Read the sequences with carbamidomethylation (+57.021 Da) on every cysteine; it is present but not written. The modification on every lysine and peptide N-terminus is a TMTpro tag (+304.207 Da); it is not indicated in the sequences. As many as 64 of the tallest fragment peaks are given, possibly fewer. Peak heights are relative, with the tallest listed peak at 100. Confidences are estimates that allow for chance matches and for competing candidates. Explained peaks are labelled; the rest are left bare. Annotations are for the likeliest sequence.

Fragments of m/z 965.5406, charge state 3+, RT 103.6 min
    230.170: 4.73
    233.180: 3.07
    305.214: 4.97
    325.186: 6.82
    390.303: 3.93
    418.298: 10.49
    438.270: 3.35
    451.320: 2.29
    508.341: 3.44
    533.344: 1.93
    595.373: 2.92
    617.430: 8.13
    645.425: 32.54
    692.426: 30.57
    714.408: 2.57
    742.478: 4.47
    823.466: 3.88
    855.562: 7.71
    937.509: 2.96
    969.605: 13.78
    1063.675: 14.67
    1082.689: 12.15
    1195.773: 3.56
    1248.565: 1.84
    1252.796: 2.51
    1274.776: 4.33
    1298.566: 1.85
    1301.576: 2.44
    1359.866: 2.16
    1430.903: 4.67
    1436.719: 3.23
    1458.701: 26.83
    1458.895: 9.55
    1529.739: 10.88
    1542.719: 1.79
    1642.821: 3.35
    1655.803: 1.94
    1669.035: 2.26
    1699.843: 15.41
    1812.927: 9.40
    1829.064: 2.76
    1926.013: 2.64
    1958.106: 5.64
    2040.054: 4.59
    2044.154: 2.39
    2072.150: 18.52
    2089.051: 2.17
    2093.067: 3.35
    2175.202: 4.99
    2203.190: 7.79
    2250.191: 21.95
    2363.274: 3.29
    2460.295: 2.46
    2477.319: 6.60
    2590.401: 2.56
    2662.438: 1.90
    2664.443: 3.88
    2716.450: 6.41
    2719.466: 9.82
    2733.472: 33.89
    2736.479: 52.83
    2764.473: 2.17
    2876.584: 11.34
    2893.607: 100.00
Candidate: none found

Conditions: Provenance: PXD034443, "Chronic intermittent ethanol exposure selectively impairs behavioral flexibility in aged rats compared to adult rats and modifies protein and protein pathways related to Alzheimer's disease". The sample comes from Rattus norvegicus. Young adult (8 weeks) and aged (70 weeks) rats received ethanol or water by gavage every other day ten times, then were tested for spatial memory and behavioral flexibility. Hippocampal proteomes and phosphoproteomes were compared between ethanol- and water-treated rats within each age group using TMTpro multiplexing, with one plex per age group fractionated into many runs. Conditions of this sample: material: hippocampus; time: aged (70 weeks old at start); tmt mix: ethanol gavage and water gavage rats; fraction: 24. Peptides were produced with trypsin as the protease. Spectra were acquired on Q Exactive HF.